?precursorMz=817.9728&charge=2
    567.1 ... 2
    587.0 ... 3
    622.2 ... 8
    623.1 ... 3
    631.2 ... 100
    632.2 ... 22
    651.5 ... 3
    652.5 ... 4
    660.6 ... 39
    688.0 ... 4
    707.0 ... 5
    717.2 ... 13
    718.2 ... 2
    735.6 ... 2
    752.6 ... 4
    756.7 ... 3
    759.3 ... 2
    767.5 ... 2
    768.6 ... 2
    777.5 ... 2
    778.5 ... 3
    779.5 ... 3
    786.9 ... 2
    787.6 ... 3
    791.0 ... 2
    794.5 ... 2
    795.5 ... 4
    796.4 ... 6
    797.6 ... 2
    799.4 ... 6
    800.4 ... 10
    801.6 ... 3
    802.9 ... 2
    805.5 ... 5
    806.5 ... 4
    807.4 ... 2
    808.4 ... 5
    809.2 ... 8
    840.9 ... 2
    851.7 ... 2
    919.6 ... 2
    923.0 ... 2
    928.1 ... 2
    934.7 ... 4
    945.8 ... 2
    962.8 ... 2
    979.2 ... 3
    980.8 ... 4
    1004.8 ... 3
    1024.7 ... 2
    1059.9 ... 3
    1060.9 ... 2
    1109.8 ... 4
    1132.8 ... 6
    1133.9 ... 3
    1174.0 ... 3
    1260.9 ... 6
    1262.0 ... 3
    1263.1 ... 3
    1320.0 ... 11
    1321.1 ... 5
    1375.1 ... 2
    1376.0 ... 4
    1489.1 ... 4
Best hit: TTLPLEEVEHLLIK
P(correct): 0.99
Calculated mass: 1633.9291 Da
Explained intensity: 25%
Assignments:
ion	m/z
y6	752.6
y7	851.7
y8	980.8
y9	1109.8
y11	1320.0
y11(2+)	660.6
y12(2+)	717.2
b12	1376.0
b13	1489.1
precursor-H2O(2+)	809.2
y11 13C	1321.1

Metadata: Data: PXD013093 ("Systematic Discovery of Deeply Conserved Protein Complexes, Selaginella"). Sampled organism(s): Selaginella moellendorffii. Experimental condition: run type: fraction series; material: green tissue; extract: native protein extract, size exclusion chromatography; fraction: SEC fraction 05. Enzyme used for proteolysis: trypsin. Measured on Orbitrap Fusion Lumos. Fragment m/z values are accurate only to about 0.5.